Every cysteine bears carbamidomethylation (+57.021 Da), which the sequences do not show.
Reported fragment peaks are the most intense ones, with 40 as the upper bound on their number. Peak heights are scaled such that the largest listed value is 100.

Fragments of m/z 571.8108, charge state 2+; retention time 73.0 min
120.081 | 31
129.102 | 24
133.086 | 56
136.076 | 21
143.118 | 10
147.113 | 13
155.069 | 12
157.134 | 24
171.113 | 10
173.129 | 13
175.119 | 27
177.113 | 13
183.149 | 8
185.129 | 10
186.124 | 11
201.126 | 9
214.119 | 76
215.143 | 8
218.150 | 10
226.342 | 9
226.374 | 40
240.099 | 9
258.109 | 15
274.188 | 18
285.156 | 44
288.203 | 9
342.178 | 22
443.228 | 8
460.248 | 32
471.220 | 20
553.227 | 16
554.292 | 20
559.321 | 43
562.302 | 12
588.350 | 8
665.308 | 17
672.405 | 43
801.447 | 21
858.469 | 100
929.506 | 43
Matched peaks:
mz,ion
157.13,int. LA-28
175.12,y1
185.13,int. LA
186.12,a2
214.12,b2
240.10,int. AGE-18
258.11,int. AGE
274.19,y2
285.16,b3
342.18,b4
443.23,y4-17
460.25,y4
471.22,b5
559.32,y5
672.41,y6
801.45,y7
858.47,y8
929.51,y9
Best match: (carb)-GLAGEIVGEVR, fairly high, 90%
Molecular formula: C48H83N15O17
Calculated mass: 1141.6091 Da
Error: -1.8 ppm
Bond coverage: 8 of 10
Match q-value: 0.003
From protein: Regulator of microtubule dynamics protein 3 (RMDN3, Q96TC7)
Residues: 117-127
Observed mass: 1141.607 Da

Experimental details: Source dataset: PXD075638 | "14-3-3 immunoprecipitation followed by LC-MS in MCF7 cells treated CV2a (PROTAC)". Species: Homo sapiens. Cleaved with trypsin. Spectra were acquired by HCD fragmentation; the instrument was Orbitrap Exploris 480.